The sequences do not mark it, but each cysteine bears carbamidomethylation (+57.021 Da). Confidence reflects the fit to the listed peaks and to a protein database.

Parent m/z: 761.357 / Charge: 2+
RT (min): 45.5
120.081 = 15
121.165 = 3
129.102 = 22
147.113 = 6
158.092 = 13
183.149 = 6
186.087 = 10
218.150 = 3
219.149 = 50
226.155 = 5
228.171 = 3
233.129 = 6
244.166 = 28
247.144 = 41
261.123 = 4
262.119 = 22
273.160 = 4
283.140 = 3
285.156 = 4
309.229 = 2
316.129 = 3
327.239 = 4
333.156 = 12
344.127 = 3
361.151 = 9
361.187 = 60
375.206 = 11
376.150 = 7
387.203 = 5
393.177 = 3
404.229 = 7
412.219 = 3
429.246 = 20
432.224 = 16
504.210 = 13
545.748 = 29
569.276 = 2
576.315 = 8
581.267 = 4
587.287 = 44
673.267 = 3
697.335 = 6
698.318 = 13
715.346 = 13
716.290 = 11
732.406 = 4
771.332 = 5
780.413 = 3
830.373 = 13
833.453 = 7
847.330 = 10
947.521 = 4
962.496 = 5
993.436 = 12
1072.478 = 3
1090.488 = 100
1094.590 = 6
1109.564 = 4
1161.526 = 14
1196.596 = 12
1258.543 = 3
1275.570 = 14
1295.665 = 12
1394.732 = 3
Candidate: VFNAPYDQPDMPK
Reliability: 99%
Also possible: none close
Formula: C69H100N16O21S; Matched intensity: 80%; Cleavages seen: 10 of 12; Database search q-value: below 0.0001; Taxon: Sulfurospirillum multivorans; Observed mass: 1520.699 Da
Peak identities: 120.081 immonium F | 129.102 y1-18 | 147.113 y1 | 158.092 NA-28 internal | 186.087 NA internal | 219.149 a2 | 226.155 y2-18 | 233.129 PY-28 internal | 244.166 y2 | 247.144 b2 | 261.123 PY internal | 262.119 FN internal | 283.140 NAP internal | 333.156 FNA internal | 344.127 PDM internal | 361.187 b3 | 375.206 y3 | 376.150 PYD internal | 404.229 a4 | 432.224 b4 | 504.210 PYDQ internal | 545.748 y9^2+ | 569.276 y5-18 | 581.267 y10^2+ | 587.287 y5 | 697.335 y6-18 | 698.318 y6-17 | 715.346 y6 | 716.290 PYDQPD internal | 830.373 y7 | 993.436 y8 | 1072.478 y9-18 | 1090.488 y9 | 1161.526 y10 | 1258.543 y11-17 | 1275.570 y11

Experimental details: Species listed for the study: Sulfurospirillum multivorans and Sulfurospirillum cavolei NBRC 109482. Experimental condition: material: cells; extract: crude extract, short SDS gel cleanup. Protein digestion was performed with trypsin. Data were collected with HCD fragmentation on Orbitrap Fusion.